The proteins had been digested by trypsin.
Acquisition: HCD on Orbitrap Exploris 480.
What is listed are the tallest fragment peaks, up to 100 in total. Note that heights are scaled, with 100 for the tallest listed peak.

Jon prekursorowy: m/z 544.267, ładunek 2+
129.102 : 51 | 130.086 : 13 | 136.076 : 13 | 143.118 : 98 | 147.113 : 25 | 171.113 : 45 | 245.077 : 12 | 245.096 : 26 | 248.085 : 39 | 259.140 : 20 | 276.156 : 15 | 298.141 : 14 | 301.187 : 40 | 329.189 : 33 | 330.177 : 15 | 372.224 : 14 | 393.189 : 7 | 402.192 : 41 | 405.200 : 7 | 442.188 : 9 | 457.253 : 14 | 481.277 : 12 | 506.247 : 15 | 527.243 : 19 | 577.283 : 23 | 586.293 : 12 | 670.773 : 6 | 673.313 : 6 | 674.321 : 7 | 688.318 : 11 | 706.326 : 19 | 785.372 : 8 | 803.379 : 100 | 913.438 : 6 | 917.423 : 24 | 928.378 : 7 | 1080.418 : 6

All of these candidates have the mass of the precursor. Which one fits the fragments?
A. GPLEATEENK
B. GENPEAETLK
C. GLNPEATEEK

Which one? C, GLNPEATEEK. Matches (b and y ions) = 1 for A, 1 for B and 10 for C.

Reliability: 0.99
Identified fragments: y1-H2O at 129.102; y1-NH3 at 130.086; a2 at 143.118; y1 at 147.113; b2 at 171.113; y2 at 276.156; int. PEA at 298.141; y7-H2O 2+ at 393.189; y7 2+ at 402.192; y3 at 405.200; y4 at 506.247; y5 at 577.283; y6-H2O at 688.318; y6 at 706.326; y7-H2O at 785.372; y7 at 803.379; y8 at 917.423